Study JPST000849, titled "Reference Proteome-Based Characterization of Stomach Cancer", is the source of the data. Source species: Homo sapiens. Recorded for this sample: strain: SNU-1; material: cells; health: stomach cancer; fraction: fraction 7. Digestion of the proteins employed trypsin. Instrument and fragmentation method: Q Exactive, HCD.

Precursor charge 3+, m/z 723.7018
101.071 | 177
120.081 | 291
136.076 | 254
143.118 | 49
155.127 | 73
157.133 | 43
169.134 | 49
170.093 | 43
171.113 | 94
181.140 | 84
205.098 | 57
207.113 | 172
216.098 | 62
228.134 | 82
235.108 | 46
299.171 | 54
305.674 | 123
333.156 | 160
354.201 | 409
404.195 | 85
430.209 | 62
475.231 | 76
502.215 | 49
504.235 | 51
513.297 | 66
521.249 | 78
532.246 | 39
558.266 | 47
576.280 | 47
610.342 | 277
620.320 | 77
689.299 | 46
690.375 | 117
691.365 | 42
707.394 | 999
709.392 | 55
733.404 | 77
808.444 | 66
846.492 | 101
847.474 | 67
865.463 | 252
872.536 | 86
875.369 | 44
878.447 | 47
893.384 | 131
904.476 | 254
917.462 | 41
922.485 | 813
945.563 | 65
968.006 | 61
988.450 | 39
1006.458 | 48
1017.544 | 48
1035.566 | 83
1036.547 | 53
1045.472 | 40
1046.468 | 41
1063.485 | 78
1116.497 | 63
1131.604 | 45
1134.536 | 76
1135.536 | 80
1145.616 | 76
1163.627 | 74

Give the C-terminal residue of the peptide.
R, arginine.

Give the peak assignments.
ion	m/z
y(1) +R[Label:13C(6)]	181.14
y(5)	610.34
y(5)^2	305.67
y(6) +P	707.39
y(6)^2	354.20
y(7) +T	808.44
y(8) +G	865.46
y(9) +G	922.49
y(10) +I	1035.57
y(12) +GA	1163.63
b(2) +FG	205.10
b(3) +Q	333.16
b(4) +A	404.20
b(5) +A	475.23
b(6) +T	576.28
b(9) +MEG	893.38
b(10) +I	1006.46
b(11) +G	1063.49
b(12) +A	1134.54
y(6)-NH3	690.38
y(9)-H2O	904.48
y(12)-H2O	1145.62
b(6)-H2O	558.27
b(9)-H2O	875.37
b(10)-H2O	988.45
b(11)-H2O	1045.47
b(11)-NH3	1046.47
GI-CO internal	143.12
GI internal	171.11
GGT internal	216.10
GIG internal	228.13
GIGA internal	299.17
PAFN internal	430.21
imm(Q)	101.07
imm(F)	120.08
b(12) iso1	1135.54

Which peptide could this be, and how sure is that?
FGQAATMEGIGAIGGTPPAFNR[Label:13C(6)] (confidence 0.99)

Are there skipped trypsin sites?
No.